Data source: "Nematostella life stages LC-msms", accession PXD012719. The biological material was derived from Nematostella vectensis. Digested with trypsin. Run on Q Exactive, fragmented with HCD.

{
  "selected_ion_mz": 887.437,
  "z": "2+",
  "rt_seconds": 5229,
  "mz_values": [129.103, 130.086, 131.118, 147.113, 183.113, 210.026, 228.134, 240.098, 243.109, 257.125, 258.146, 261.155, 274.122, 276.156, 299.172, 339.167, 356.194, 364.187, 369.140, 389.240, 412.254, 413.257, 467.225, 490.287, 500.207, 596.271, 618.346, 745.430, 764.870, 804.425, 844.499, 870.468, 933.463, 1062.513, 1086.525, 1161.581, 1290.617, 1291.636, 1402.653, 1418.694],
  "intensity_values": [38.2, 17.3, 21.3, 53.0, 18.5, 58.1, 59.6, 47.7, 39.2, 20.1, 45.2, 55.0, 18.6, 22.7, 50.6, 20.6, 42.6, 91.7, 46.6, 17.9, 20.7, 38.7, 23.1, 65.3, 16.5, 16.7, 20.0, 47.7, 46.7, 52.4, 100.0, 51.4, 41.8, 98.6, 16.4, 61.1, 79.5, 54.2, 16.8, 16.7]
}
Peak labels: 129.103 [y1-H2O+] | 130.086 [y1-NH3+] | 147.113 [y1+] | 228.134 [b2+] | 243.109 [internal-NQ] | 257.125 [internal-QQ] | 258.146 [y2-H2O+] | 276.156 [y2+] | 339.167 [b3-NH3+] | 356.194 [b3+] | 389.240 [y3+] | 467.225 [b4-NH3+] | 490.287 [y4+] | 500.207 [internal-NQQE] | 596.271 [b5-NH3+] | 618.346 [y5+] | 764.870 [y12-H2O++] | 804.425 [y6+] | 933.463 [y7+] | 1062.513 [y8+] | 1161.581 [y9+] | 1290.617 [y10+] | 1418.694 [y11+]
Plausible peptides:
* LNQQEVEEWQTLEK, confident, 99%
Explained intensity: 55%; Observed mass: 1772.859 Da; Stretches of unproven order: L1-N2